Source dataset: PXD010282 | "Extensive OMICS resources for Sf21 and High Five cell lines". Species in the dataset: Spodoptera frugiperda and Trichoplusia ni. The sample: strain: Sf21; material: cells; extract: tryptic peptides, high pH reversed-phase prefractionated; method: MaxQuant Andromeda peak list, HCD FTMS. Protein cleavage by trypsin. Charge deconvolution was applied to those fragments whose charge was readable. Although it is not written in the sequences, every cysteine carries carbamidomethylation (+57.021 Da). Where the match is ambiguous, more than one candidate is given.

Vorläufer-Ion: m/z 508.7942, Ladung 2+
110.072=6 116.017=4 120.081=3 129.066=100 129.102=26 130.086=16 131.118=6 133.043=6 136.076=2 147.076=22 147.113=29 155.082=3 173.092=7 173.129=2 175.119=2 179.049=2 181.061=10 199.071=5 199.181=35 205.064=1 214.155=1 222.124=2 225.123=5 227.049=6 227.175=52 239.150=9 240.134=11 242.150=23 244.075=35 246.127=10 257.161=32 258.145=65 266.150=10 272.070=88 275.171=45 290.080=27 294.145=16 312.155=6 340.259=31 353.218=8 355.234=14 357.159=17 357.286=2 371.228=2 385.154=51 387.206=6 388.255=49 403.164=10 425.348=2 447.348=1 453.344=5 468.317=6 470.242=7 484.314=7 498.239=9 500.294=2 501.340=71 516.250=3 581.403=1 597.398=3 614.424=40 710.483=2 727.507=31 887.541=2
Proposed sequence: ECLILLQK (confident, 99%)
Mods: only the fixed ones
Monoisotopic mass: 1015.5736 Da
Mass error: +0.2 ppm
Explained intensity: 71%
Ions assigned: 129.10 is y1-H2O | 130.09 is y1-NH3 | 133.04 is immonium C(cam) | 147.11 is y1 | 199.18 is int LI-CO | 214.16 is int LQ-CO | 227.18 is int LI | 242.15 is int LQ | 257.16 is y2-H2O | 258.15 is y2-NH3 | 272.07 is b2-H2O | 275.17 is y2 | 290.08 is b2 | 340.26 is int LIL | 355.23 is int LLQ | 371.23 is y3-NH3 | 385.15 is b3-H2O | 387.21 is int CLI | 388.26 is y3 | 403.16 is b3 | 453.34 is int LILL | 468.32 is int ILLQ | 484.31 is y4-NH3 | 498.24 is b4-H2O | 500.29 is int CLIL | 501.34 is y4 | 516.25 is b4 | 597.40 is y5-NH3 | 614.42 is y5 | 710.48 is y6-NH3 | 727.51 is y6 | 887.54 is y7